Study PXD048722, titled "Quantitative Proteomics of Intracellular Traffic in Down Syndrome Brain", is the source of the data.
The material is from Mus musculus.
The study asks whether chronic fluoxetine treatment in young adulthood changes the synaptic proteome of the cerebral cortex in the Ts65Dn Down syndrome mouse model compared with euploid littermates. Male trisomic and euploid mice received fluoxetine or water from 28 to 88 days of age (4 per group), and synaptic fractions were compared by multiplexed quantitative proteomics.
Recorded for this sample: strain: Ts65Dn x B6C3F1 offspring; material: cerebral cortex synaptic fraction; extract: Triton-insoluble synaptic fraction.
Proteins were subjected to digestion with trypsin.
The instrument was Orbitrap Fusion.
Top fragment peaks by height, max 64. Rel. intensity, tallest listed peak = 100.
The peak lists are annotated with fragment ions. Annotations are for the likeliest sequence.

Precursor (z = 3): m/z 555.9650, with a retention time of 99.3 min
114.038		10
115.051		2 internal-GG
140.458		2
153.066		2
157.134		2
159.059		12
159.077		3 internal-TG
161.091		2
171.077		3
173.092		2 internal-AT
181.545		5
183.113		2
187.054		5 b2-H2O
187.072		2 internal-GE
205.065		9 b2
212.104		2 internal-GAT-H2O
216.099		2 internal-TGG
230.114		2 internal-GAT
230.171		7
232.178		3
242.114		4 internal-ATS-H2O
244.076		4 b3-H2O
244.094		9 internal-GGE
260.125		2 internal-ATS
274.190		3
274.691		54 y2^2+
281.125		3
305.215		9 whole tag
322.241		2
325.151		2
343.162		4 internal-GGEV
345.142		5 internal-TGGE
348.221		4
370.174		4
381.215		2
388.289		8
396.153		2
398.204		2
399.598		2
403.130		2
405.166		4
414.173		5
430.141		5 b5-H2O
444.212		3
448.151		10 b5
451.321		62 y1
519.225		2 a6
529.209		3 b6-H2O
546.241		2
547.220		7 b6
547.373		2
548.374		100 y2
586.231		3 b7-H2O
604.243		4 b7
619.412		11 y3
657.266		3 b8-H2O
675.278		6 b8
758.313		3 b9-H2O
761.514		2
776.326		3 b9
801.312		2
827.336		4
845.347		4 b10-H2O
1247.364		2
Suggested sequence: CTGGEVGATSALAPK(+304.21) (99%)
Monoisotopic mass: 1664.8728 Da
Error: +0.2 ppm
Share of listed intensity explained: 76%
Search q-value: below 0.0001
Source protein: Large ribosomal subunit protein uL11 (Rpl12, P35979)
Location: 17-31
Species: Mus musculus
Neutral mass: 1664.873 Da
Order not shown by the fragments: C1-T2, G3-E5, S10-L12